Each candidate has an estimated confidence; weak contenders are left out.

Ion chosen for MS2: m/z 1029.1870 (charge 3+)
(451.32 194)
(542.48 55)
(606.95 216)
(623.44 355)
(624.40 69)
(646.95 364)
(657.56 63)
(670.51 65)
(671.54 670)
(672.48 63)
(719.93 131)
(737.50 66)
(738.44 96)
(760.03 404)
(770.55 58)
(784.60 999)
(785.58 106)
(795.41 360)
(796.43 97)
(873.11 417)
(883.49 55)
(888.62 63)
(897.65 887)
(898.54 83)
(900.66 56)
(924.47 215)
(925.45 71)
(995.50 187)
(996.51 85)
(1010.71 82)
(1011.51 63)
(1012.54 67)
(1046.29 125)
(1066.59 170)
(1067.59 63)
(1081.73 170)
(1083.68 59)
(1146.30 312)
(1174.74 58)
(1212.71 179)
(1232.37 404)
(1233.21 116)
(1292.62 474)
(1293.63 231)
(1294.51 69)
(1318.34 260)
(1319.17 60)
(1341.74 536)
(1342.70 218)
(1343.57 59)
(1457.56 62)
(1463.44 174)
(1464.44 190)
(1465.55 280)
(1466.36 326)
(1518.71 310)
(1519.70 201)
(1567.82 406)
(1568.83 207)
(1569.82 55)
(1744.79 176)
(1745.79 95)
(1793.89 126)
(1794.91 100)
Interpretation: [TMTpro]-K[TMTpro]SC[Carbamidomethyl]VEEPEPEPEAAEGDGDK[TMTpro]
Probability: 0.99
Modified residues: a TMTpro tag on the N-terminus, a TMTpro tag on K1, carbamidomethylation on C3 and a TMTpro tag on K20; Chemical formula: C112[13C]21H212N26[15N]6O48S; Explained intensity: 84%; Backbone bonds with an ion: 14 of 19; Organism: Homo sapiens; Order not shown by the fragments: S2-V4, P9-E10, P11-E12, G18-D19
Fragment ions:
(451.32 194) y1
(542.48 55) b4 2+
(606.95 216) b5 2+
(623.44 355) y3
(624.40 69) y3 13C
(646.95 364) y10 2+
(657.56 63) ?
(670.51 65) ?
(671.54 670) b6 2+
(672.48 63) ?
(719.93 131) b7 2+
(737.50 66) b1
(738.44 96) y4
(760.03 404) y12 2+
(770.55 58) ?
(784.60 999) b8 2+
(785.58 106) ?
(795.41 360) y5
(796.43 97) y5 13C
(873.11 417) y14 2+
(883.49 55) ?
(888.62 63) b10-H2O 2+
(897.65 887) b10 2+
(898.54 83) ?
(900.66 56) ?
(924.47 215) y6
(925.45 71) y6 13C
(995.50 187) y7
(996.51 85) y7 13C
(1010.71 82) b12 2+
(1011.51 63) ?
(1012.54 67) ?
(1046.29 125) b13 2+
(1066.59 170) y8 or b4-NH3
(1067.59 63) ?
(1081.73 170) b14 2+
(1083.68 59) b4
(1146.30 312) b15 2+
(1174.74 58) b16 2+
(1212.71 179) b5
(1232.37 404) b17 2+
(1233.21 116) ?
(1292.62 474) y10
(1293.63 231) y10 13C
(1294.51 69) ?
(1318.34 260) b19 2+
(1319.17 60) ?
(1341.74 536) b6
(1342.70 218) b6 13C
(1343.57 59) ?
(1457.56 62) ?
(1463.44 174) ?
(1464.44 190) ?
(1465.55 280) ?
(1466.36 326) ?
(1518.71 310) y12
(1519.70 201) y12 13C
(1567.82 406) b8
(1568.83 207) b8 13C
(1569.82 55) ?
(1744.79 176) y14
(1745.79 95) y14 13C
(1793.89 126) b10
(1794.91 100) b10 13C

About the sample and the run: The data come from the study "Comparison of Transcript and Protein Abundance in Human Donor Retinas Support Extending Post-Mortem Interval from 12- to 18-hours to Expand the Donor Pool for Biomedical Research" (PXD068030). Sample origin: Homo sapiens. Conditions of this sample: material: retina (macular punch inferior to fovea); mixed in multiplex: post-mortem interval 12 h and 18 h, 7 donors; fraction: high pH fraction 21% acetonitrile. Proteins were proteolysed with trypsin. Data were collected with CID fragmentation on Orbitrap Eclipse. Low-resolution MS/MS; allow 0.5 m/z on fragment masses.